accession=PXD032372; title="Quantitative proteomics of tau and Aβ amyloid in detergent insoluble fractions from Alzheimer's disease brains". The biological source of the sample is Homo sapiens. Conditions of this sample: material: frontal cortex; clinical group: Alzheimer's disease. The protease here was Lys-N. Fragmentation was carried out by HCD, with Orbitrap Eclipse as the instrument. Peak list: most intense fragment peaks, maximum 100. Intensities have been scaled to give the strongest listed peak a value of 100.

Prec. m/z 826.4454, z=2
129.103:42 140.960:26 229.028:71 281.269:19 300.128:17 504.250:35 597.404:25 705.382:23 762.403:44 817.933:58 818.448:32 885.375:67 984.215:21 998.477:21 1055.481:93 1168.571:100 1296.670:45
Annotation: [(504.250, "y4"), (885.375, "y7"), (998.477, "y8"), (1055.481, "y9"), (1168.571, "y10"), (1296.670, "y11"), (705.382, "y12^2"), (762.403, "y13^2"), (597.404, "b5"), (817.933, "parent-NH3^2")]
Proposed peptides:
1. KNIKLGIHEDSQNR (prob. 99%)
Modifications: none
Chemical formula: C69H118N24O23
Monoisotopic mass: 1650.8802 Da
Precursor error: -2.4 ppm
Backbone bonds with an ion: 8 of 13
Protein: Heat shock protein HSP 90-alpha (HSP90AA1, P07900)
Residues whose order the peaks leave open: H8-D10, S11-R14